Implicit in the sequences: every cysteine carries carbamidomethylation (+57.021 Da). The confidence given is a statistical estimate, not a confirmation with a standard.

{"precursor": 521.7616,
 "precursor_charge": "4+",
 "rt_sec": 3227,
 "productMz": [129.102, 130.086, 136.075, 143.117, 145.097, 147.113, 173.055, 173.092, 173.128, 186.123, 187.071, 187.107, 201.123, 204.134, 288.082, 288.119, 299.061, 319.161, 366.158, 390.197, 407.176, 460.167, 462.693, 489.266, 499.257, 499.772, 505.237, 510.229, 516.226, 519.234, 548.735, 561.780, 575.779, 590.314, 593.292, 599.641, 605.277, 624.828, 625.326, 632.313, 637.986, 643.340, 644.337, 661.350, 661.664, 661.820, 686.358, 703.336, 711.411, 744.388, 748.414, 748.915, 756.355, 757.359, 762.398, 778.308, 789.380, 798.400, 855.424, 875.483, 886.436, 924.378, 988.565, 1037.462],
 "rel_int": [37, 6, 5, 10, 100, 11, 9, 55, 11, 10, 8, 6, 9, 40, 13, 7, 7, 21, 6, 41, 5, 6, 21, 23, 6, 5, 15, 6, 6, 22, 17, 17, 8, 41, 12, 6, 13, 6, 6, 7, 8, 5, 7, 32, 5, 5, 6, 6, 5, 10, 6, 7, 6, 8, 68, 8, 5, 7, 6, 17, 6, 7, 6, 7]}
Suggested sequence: TADGDEGGKHQLITATVADGK (99%)
Modifications: none | Monoisotopic mass: 2083.0182 Da | Mass error: -0.4 ppm | Matched intensity: 75% | Bond coverage: 15 of 20 | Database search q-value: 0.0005
Identified fragments:
a2	145.10
y8	762.40
b2	173.09
y6	590.31
y4	390.20
y2	204.13
y1-H2O	129.10
y7	661.35
y5	489.27
y3	319.16
b11²⁺	548.74
y9	875.48
internal DGD	288.08
b12²⁺	605.28
internal TV-CO	173.13
y1	147.11
y2-H2O	186.12
y8-H2O	744.39
internal TV	201.12
internal DG	173.06
y19³⁺	637.99
internal AD	187.07
b3	288.12
y15²⁺ 13C	748.92
y2-NH3	187.11
y1-NH3	130.09
b14-H2O²⁺	703.34
y10	988.57
b11³⁺	366.16
b5	460.17
y15²⁺	748.41
y18³⁺	599.64
y20³⁺	661.66
b13²⁺	661.82
y7-H2O	643.34
b16-H2O²⁺	789.38
b9-H2O²⁺	407.18

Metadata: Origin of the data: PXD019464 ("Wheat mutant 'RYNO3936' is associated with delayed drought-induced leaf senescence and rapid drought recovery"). Sample from Triticum aestivum. Wheat mutant RYNO3936 and its wild-type parent Tugela DN were subjected to water deficit stress and re-watering. Leaf proteomes were compared over time (day 0, 7, 14, 21) by iTRAQ LC-MS. Leaf TCA/acetone protein extraction, reduction, MMTS alkylation, trypsin digestion, C18 stage-tip cleanup, iTRAQ labelling, LC-MS/MS on Orbitrap Fusion. Sample conditions: material: leaf. The proteins had been digested by trypsin. What were the spectra measured on? Orbitrap Fusion.